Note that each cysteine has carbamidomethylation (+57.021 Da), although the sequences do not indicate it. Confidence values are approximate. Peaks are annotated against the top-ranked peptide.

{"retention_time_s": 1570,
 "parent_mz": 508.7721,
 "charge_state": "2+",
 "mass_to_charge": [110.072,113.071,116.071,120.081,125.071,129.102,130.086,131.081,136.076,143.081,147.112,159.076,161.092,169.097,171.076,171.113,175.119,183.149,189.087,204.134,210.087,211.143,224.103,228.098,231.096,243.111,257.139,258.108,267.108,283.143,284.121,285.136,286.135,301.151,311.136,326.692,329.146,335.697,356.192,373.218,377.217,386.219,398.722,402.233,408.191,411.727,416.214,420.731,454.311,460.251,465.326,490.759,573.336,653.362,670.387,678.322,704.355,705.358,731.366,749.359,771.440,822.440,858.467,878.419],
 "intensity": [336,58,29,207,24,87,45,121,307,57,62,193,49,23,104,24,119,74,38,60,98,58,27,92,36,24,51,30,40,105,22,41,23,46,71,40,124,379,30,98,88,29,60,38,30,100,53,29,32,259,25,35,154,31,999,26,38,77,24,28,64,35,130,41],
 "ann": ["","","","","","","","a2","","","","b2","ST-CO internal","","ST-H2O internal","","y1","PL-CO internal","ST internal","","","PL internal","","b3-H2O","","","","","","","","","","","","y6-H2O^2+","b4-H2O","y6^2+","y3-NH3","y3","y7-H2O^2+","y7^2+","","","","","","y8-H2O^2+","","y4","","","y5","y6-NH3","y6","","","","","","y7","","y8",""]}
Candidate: ASSTPLSPTR
Assignment confidence: firm
Modified residues: none; Bonds covered: 7 of 9; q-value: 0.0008; Cleavage: one end was not made by the enzyme; Order not shown by the fragments: A1-S2, P8-T9

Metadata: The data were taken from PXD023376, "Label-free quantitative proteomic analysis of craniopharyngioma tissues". Sample species: Homo sapiens. Recorded for this sample: material: tumor tissue; clinical group: adamantinomatous craniopharyngioma. Digestion was done with trypsin. Peptides were fragmented with HCD and the spectra were recorded on Q Exactive Plus.